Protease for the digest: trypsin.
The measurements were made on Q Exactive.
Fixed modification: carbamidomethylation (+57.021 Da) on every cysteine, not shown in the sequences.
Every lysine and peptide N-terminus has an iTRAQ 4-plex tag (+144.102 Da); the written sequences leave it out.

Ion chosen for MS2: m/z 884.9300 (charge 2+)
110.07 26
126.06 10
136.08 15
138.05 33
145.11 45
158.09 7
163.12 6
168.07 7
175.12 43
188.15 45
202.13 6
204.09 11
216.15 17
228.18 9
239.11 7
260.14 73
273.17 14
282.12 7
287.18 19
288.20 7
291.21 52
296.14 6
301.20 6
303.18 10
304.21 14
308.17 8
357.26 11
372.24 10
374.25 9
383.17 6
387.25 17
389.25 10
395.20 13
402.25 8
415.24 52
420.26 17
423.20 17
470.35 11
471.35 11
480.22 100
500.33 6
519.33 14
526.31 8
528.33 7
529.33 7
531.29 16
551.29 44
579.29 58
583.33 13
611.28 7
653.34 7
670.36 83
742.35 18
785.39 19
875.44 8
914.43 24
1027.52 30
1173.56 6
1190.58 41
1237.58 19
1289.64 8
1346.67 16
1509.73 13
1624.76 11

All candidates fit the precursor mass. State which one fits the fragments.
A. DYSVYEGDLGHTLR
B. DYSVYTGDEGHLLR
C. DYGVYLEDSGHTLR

Choice C (DYGVYLEDSGHTLR).

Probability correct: 99%
Matched peaks: 110.07: imm. H, 136.08: imm. Y, 145.11: cleaved tag, 158.09: y1-NH3, 175.12: y1, 239.11: internal HT, 260.14: b1, 282.12: internal SGH, 288.20: y2, 296.14: internal GHT, 383.17: internal SGHT, 389.25: y3, 395.20: a2, 423.20: b2, 480.22: b3, 526.31: y4, 551.29: a4, 579.29: b4, 583.33: y5, 653.34: y6-NH3, 670.36: y6, 742.35: b5, 785.39: y7, 914.43: y8, 1027.52: y9, 1173.56: y10-NH3, 1190.58: y10, 1289.64: y11, 1346.67: y12, 1509.73: y13